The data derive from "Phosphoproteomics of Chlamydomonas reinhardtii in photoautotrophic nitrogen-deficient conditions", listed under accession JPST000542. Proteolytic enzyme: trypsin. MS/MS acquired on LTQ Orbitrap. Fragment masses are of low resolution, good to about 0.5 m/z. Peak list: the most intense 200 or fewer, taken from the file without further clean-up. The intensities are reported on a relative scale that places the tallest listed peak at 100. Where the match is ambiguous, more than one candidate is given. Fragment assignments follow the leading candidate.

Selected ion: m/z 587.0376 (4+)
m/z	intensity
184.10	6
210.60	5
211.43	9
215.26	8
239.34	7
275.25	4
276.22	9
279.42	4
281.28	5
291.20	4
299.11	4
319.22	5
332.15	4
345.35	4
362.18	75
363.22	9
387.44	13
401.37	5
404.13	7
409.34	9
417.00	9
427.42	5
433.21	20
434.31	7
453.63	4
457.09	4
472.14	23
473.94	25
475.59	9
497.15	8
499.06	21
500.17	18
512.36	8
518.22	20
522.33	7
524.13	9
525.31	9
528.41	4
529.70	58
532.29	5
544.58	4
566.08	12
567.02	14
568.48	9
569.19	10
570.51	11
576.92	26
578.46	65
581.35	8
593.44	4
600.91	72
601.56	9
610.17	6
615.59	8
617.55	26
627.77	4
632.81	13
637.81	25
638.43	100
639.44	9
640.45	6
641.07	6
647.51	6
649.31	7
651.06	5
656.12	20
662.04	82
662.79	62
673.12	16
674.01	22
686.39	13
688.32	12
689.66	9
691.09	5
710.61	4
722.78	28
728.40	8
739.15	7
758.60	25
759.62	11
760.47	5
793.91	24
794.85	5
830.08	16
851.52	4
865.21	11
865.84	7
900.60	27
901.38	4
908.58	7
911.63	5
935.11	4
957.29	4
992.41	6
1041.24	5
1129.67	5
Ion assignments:
275.25 y2 +QK
362.18 y3 +S
433.21 y4 +A
617.55 y6 +AL
688.32 y7 +A
567.02 b11 2+
637.81 b13 2+ +AA
673.12 b14 2+ +A
722.78 b15 2+ +V
758.60 b16 2+ +A
793.91 b17 2+ +A
865.21 b19 2+ +AA
900.60 b20 2+ +A
992.41 b22 2+ +LA
911.63 y20-H3PO4 2+
851.52 b20-H3PO4 2+
363.22 y3 iso1
434.31 y4 iso1
First choice: LPSAGHMDAAT[+79.9663]AAAVAAAAALASQK
Certainty: tentative
Lower-ranked matches: LPS[+79.9663]AGHMDAATAAAVAAAAALASQK (speculative)
Too few site-determining ions to place the modification firmly.
Neutral mass: 2344.121 Da